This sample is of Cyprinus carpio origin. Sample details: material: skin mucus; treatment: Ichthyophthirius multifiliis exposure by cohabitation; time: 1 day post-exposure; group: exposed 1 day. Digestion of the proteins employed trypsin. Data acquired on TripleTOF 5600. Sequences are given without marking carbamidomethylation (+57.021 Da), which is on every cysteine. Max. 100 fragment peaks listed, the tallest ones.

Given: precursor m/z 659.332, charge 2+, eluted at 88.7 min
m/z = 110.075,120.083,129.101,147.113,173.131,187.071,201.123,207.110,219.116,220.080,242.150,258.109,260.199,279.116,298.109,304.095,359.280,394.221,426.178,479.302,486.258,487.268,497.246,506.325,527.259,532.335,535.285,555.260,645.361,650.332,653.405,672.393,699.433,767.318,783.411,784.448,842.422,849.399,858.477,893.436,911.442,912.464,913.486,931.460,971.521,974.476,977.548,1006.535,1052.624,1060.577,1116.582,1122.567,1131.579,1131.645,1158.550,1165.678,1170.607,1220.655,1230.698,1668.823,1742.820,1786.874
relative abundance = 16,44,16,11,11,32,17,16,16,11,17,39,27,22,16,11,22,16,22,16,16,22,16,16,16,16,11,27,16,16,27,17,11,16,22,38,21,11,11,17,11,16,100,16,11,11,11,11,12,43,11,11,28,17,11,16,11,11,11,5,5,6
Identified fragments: imm F 120.083, y1-H2O 129.101, y1 147.113, b2 187.071, b3 258.109, y2 260.199, y4 506.325, precursor-H2O^2 650.332, y5 653.405, y6 784.448, y7 913.486, y9 1131.579
Proposed peptides:
1. GEAFEMFFVIK - high
Formula: C64H92N12O16S
Calculated mass: 1316.6475 Da
Backbone bonds with an ion: 8 of 10
Precursor neutral mass: 1316.649 Da
Order not shown by the fragments: G1-E2, F8-V9